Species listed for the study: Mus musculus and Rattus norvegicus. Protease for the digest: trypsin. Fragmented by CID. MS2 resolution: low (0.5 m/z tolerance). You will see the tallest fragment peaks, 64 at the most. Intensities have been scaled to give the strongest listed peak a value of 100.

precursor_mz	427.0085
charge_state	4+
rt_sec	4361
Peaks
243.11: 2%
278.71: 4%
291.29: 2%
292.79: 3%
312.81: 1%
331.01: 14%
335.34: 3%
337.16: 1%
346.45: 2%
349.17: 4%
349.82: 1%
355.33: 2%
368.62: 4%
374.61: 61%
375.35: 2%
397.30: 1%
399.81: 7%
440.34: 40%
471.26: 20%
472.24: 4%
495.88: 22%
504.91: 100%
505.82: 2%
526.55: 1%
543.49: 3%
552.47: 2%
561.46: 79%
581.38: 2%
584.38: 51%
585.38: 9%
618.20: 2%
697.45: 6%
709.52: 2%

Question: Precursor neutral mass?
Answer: Take the m/z, subtract 1.00728, multiply what remains by 4, and you get 1704.005 Da.

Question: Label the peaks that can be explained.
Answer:
ion	m/z
y5	581.38
y6^2 +Q	355.33
y8^2 +GL	440.34
y9^2 +E	504.91
y10^2 +L	561.46
y10^3	374.61
y11^2 +I	618.20
b4	471.26
b5 +I	584.38
b5^2	292.79
b6 +L	697.45
b6^2	349.17
y9-H2O^2	495.88
y9-H2O^3	331.01
b4 iso1	472.24
b5 iso1	585.38

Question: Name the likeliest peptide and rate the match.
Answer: KWVGILEGLQAILHK, probability 99%

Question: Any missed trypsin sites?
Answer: Missed sites: 1, after K1.

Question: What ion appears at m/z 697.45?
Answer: Identity of m/z 697.45: b6 - the first 6 residues (KWVGIL), charge 1+.

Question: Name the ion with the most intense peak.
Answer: The peak at m/z 504.91 is y9^2: the last 9 residues (EGLQAILHK), charge 2+.